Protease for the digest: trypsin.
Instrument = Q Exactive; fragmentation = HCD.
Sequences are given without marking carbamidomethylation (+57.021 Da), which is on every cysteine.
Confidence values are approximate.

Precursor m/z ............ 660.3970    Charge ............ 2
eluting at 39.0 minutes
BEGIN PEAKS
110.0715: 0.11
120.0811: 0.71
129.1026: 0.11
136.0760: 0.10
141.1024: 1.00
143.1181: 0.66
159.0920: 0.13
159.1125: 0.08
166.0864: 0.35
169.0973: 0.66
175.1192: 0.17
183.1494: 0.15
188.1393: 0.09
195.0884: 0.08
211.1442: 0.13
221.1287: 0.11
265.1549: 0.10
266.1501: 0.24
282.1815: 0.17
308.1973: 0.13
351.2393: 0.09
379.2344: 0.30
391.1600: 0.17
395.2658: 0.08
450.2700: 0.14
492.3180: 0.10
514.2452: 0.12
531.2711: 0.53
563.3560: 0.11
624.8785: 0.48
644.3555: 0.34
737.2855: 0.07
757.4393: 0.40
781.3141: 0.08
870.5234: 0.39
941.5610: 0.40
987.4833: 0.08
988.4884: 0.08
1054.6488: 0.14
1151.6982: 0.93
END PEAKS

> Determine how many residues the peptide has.
It contains 12 residues.

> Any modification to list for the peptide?
No modification to report.

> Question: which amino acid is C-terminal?
R (arginine).

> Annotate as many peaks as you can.
175.1192 is y1, 531.2711 is y4, 644.3555 is y5, 757.4393 is y6, 870.5234 is y7, 941.5610 is y8, 1054.6488 is y9, 1151.6982 is y10, 624.8785 is y11 2+, 169.0973 is b2, 266.1501 is b3, 379.2344 is b4, 450.2700 is b5, 563.3560 is b6, 514.2452 is y4-NH3, 141.1024 is a2, 351.2393 is a4, 183.1494 is int PL-CO, 211.1442 is int PL, 282.1815 is int PLA, 308.1973 is int PPL, 395.2658 is int PLAL, 492.3180 is int PPLAL

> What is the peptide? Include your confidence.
{"APPLALLLPMQR": 0.99}

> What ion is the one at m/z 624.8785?
The annotation at m/z 624.8785 is y11 2+, which stands for the last 11 residues (PPLALLLPMQR), charge 2+.

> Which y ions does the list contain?
y1, y4, y5, y6, y7, y8, y9, y10 and y11.

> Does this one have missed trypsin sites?
Count: 0.